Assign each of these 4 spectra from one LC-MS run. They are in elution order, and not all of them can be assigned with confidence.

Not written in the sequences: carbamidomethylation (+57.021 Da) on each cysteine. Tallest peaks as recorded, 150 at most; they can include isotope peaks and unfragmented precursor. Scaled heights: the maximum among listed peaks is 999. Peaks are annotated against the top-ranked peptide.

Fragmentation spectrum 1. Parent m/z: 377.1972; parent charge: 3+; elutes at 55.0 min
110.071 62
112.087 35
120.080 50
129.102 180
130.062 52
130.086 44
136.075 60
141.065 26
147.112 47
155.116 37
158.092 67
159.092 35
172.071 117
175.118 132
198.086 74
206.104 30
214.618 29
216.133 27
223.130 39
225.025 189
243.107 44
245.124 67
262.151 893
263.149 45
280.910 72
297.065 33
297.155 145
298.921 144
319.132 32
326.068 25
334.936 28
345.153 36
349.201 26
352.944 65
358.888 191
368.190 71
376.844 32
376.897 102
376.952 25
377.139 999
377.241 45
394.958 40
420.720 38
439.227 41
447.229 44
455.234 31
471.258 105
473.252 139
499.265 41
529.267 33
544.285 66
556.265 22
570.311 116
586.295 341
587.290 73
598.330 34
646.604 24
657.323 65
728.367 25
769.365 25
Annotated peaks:
112.09 imm. R-NH3
158.09 y1-NH3
159.09 imm. W
175.12 y1
216.13 b2
245.12 y2-NH3
262.15 y2
345.15 internal-SWA
455.23 b4-H2O
473.25 b4
529.27 y5
544.29 b5
586.30 y6
657.32 y7
728.37 y8
769.37 b8
Candidate peptides:
1. KSWAAGD[-18.0106]AVSR, 0.85
Elemental formula: C49H76N16O15
Theoretical neutral mass: 1128.5676 Da
Precursor error: +1.9 ppm
Precursor neutral mass: 1128.570 Da

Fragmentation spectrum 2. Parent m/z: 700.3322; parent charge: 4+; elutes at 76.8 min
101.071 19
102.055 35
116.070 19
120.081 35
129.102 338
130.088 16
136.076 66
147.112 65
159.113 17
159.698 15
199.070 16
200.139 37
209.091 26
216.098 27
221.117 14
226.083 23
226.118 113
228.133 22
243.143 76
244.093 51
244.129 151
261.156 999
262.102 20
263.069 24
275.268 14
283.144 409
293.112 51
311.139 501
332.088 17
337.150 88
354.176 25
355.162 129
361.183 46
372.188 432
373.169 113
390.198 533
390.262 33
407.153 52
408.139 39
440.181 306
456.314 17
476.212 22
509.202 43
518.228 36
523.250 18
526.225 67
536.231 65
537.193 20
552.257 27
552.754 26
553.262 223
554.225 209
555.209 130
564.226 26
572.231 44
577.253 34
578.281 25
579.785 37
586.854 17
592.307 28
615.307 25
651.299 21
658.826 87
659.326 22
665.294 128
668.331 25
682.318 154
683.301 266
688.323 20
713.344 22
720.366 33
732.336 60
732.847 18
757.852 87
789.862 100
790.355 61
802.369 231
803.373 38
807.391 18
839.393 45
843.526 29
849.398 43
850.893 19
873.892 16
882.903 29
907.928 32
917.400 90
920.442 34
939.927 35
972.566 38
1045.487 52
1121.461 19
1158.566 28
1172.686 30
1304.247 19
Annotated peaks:
101.07 imm. Q
102.06 imm. E
361.18 y3
476.21 y4
523.25 y9++
552.26 b10-H2O++
552.75 b10-H2O++ M+1
577.25 y5
579.79 y10++
592.31 b5
615.31 y11++
658.83 y12++
659.33 y12++ M+1
720.37 b6
732.34 y13++
757.85 y14-CH4SO++
789.86 y14++
802.37 y7
803.37 y7 M+1
807.39 y15-CH4SO++
839.39 y15++
849.40 b7
873.89 y16-H2O++
882.90 y16++
907.93 y17-CH4SO++
917.40 y8
920.44 b8
939.93 y17++
1045.49 y9
1158.57 y10
Candidate peptides:
1. TPHE[+14.0157]IQEANSVDM[+15.9949]SALKDPQTDADR, 0.35
Precursor neutral mass: 2797.300 Da

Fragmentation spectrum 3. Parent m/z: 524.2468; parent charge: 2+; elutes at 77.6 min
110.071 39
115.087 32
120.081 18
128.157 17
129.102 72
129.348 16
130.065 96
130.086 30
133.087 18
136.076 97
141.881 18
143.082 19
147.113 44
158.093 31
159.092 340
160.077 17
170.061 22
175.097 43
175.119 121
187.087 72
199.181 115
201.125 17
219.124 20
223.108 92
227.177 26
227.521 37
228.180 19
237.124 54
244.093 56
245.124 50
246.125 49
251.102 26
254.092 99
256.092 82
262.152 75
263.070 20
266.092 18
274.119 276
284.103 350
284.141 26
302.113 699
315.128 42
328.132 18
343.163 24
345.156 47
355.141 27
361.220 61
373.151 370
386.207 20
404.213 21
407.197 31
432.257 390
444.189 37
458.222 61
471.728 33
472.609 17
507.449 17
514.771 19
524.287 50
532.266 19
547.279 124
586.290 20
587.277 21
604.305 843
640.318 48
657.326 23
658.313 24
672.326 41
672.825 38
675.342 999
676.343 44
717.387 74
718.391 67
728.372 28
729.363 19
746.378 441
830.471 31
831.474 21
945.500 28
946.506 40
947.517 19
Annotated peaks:
115.09 internal-AA-CO
143.08 internal-AA
158.09 y1-NH3
159.09 imm. W
175.12 y1
244.09 internal-AGD
245.12 y2-NH3
262.15 y2
274.12 a2
284.10 b2-H2O
302.11 b2
315.13 internal-AAGD
343.16 internal-GDAV
345.16 a3
355.14 b3-H2O
361.22 y3
373.15 b3
432.26 y4
444.19 b4
458.22 y9-NH3++
547.28 y5
586.29 y6-H2O
587.28 y6-NH3
604.31 y6
657.33 y7-H2O
658.31 y7-NH3
675.34 y7
676.34 y7 M+1
728.37 y8-H2O
746.38 y8
Candidate peptides:
1. [+27.9949]-SWAAGDAVSR, 0.85
Elemental formula: C44H66N14O16
Theoretical neutral mass: 1046.4781 Da
Precursor error: +0.9 ppm
Precursor neutral mass: 1046.479 Da

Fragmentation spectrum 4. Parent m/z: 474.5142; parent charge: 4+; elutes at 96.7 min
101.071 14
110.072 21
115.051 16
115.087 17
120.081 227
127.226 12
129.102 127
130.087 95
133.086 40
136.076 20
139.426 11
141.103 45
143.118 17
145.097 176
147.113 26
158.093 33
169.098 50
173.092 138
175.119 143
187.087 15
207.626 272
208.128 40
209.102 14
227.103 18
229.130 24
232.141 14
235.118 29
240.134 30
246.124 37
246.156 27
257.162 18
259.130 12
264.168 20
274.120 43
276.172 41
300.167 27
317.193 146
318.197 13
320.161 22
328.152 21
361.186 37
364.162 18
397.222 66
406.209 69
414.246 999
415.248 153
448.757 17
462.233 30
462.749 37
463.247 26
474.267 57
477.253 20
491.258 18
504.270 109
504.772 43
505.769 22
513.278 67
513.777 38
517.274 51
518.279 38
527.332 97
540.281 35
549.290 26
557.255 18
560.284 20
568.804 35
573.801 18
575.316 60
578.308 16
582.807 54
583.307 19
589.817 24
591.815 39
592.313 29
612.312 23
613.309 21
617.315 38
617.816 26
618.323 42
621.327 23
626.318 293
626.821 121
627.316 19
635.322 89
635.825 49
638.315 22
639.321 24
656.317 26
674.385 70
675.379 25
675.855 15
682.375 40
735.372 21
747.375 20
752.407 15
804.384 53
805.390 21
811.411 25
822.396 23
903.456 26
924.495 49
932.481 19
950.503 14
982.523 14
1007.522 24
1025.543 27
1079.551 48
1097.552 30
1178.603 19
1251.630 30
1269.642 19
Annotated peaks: no assignments
Candidate peptides: no confident match
Precursor neutral mass: 1894.028 Da

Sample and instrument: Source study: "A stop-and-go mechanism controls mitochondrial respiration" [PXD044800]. Sample origin: Saccharomyces cerevisiae. Sample conditions: material: mitochondria. The protein sample was treated with trypsin for digestion. The experiment used Orbitrap Exploris 480 as its mass spectrometer.